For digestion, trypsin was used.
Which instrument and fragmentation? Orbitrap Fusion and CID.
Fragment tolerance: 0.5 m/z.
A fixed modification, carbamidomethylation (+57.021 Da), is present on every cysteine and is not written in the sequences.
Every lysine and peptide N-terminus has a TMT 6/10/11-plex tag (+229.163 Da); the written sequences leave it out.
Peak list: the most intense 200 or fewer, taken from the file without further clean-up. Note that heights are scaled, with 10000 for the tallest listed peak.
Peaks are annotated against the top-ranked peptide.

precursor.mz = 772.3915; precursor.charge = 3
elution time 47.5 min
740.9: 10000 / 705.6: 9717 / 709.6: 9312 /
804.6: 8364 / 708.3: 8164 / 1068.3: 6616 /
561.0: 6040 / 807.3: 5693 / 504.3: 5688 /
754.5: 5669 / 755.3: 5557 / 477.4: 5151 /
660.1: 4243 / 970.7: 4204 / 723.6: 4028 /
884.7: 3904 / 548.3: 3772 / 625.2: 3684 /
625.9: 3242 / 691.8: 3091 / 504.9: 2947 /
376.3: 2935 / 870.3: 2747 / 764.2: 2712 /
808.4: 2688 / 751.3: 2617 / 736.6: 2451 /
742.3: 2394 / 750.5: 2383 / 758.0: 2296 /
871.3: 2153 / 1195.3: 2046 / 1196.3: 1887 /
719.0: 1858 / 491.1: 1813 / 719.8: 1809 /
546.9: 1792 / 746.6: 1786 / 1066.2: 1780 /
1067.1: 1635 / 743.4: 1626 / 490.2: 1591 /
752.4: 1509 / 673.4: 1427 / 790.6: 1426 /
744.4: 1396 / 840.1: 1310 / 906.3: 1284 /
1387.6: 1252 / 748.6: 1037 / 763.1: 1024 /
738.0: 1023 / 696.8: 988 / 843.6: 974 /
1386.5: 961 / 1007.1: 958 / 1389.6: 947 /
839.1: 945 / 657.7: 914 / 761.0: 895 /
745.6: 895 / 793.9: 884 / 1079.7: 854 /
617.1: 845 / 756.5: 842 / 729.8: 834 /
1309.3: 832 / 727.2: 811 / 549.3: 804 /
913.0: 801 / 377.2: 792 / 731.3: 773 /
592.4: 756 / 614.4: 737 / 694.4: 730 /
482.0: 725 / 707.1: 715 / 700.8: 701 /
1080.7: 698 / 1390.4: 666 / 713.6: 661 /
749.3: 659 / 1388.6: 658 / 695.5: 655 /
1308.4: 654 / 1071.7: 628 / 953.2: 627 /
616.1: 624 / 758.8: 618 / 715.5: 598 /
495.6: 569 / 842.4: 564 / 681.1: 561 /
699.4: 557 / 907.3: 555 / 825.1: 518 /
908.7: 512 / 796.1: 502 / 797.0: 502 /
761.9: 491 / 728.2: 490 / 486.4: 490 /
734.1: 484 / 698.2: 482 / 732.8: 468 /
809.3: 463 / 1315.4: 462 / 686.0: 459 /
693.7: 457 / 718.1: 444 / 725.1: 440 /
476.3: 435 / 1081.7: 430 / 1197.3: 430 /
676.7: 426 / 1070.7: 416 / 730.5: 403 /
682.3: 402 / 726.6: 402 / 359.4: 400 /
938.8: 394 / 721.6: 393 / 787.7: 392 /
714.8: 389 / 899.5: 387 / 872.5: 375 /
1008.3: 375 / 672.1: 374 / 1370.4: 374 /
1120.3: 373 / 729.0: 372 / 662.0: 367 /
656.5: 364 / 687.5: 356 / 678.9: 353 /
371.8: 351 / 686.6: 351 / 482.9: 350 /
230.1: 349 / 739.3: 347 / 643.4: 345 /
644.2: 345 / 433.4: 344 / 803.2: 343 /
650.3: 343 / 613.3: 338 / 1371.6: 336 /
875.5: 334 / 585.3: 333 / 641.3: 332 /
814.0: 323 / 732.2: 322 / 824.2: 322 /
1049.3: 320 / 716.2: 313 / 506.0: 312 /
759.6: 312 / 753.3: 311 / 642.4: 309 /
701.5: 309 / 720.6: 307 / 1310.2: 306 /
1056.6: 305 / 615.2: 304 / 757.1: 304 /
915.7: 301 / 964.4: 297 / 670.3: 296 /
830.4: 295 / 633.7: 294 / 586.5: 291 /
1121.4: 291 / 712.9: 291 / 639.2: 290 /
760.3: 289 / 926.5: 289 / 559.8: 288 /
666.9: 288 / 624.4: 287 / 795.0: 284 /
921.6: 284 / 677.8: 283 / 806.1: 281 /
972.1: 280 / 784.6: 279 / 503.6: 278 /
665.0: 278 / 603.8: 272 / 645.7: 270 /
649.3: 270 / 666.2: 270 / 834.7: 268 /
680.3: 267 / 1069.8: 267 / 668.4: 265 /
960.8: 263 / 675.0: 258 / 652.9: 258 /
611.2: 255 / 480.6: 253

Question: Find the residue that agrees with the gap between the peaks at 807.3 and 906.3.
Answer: The two peaks differ by 99.0; this matches valine (V), residue mass 99.1.

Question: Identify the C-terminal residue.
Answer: It is lysine (K).

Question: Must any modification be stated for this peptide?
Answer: No, there is none to report.

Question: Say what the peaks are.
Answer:
  376.3 y1 +K
  491.1 y2 +D
  548.3 y3 +G
  708.3 y4 +C
  807.3 y5 +V
  906.3 y6 +V
  723.6 y10++
  614.4 b3 +QQQ
  742.3 b4 +Q
  870.3 b5 +Q
  504.3 b6++ +H
  561.0 b7++ +I
  625.2 b8++ +E
  705.6 b9++ +C
  754.5 b10++ +V
  804.6 b11++ +V
  884.7 b12++ +C
  913.0 b13++ +G
  970.7 b14++ +D
  377.2 y1 isotope
  549.3 y3 isotope
  615.2 b3 isotope
  808.4 y5 isotope
  907.3 y6 isotope

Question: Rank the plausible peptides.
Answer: QQQQQHIECVVCGDK (confidence 0.99)

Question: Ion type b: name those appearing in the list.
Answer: b3, b4, b5, b6, b7, b8, b9, b10, b11, b12, b13 and b14.